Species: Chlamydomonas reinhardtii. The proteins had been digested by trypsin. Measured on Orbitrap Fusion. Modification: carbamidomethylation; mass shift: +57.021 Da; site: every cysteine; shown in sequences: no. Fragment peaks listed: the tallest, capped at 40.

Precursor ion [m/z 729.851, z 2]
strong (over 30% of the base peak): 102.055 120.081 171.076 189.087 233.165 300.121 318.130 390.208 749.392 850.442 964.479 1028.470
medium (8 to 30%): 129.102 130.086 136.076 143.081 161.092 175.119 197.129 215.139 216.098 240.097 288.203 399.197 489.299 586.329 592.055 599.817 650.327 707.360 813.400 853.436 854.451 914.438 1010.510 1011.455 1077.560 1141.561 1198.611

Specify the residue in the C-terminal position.
R = arginine.

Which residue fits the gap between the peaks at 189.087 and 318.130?
The distance between the peaks is 129.043, which fits the residue mass of glutamate (E), 129.043.

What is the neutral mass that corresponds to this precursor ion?
Result 1457.687 Da; calc: (m/z − 1.00728) × 2.

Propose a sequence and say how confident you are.
TSELNTYM(ox)LGSAR (99%)

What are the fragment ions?
102.055 is imm E, 136.076 is imm Y, 161.092 is a2, 171.076 is b2-H2O, 175.119 is y1, 189.087 is b2, 216.098 is internal-NT, 300.121 is b3-H2O, 318.130 is b3, 390.208 is y4, 586.329 is y6-CH4SO, 650.327 is y6, 749.392 is y7-CH4SO, 813.400 is y7, 850.442 is y8-CH4SO, 914.438 is y8, 964.479 is y9-CH4SO, 1011.455 is y9-NH3, 1028.470 is y9, 1077.560 is y10-CH4SO, 1141.561 is y10